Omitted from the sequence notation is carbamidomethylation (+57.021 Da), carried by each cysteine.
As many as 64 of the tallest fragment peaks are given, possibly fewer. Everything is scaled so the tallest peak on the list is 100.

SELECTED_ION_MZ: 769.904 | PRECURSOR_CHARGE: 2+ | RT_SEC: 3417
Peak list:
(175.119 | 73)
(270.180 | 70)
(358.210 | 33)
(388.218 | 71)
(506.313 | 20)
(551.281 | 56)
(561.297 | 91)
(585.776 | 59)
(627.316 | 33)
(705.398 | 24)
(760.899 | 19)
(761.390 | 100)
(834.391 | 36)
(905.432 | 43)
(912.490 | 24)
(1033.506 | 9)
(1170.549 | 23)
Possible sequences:
#1 VVAVHQAPADYPSGK - 99%
PTMs: none
Matched intensity: 68%
Cleavages seen: 7 of 14
Source protein: PhnB-like domain-containing protein (PP_3629, Q88GT8)
Taxon: Pseudomonas putida
Observed mass: 1537.793 Da
Order taken from the database: V1-A3, P8-D10, P12-K15
Ions assigned:
388.218: y4
551.281: y5
834.391: y8
905.432: y9
1033.506: y10
1170.549: y11
585.776: y11^2+
270.180: b3
506.313: b5
705.398: b7
760.899: precursor-18^2+
761.390: precursor-17^2+

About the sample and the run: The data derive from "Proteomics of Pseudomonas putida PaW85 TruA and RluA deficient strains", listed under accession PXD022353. Source species: Pseudomonas putida KT2440. The sample: strain: PaW85 (KT2440 isogenic); material: whole cells; genotype: wild type; medium: M9 glucose + casamino acids; time: mid-log phase. The digest was prepared with trypsin. Run on LTQ Orbitrap XL.